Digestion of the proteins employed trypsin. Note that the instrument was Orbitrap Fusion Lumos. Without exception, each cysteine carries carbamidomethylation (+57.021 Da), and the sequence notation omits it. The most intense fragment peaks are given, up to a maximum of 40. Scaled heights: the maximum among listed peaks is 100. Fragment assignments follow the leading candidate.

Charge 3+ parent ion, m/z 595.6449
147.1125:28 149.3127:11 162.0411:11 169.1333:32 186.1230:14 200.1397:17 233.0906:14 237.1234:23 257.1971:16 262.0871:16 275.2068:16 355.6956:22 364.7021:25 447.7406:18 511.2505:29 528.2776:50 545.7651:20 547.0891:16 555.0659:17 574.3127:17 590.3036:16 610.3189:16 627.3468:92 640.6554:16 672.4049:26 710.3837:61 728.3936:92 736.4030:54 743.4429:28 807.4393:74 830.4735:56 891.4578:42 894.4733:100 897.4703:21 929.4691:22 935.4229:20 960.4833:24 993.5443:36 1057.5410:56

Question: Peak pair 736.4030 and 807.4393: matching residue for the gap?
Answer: They sit 71.0363 apart, and that matches alanine (A) (residue mass 71.0371).

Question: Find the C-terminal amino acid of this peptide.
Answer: Lysine, i.e. K.

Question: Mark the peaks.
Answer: y1 = 147.1125, b2 = 186.1230, a3 = 257.1971, internal M(ox)N = 262.0871, y2 = 275.2068, b7-H2O++ = 355.6956, b7++ = 364.7021, y8++ = 447.7406, b5-NH3 = 511.2505, b5 = 528.2776, precursor-CH4SO+++ = 574.3127, b6-NH3 = 610.3189, b6 = 627.3468, y6-CH4SO = 672.4049, b7-H2O = 710.3837, b7 = 728.3936, y6 = 736.4030, y7-CH4SO = 743.4429, y7 = 807.4393, y8-CH4SO = 830.4735, b8 = 891.4578, y8 = 894.4733, b9-H2O = 960.4833, y9 = 1057.5410

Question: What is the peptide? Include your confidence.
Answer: KGVENVTYSASM(ox)NLKK (prob. 99%)

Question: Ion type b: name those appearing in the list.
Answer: b2, b5, b6, b7 and b8.

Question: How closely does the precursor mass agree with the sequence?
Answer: Expected m/z 595.6452; deviation -0.5 ppm.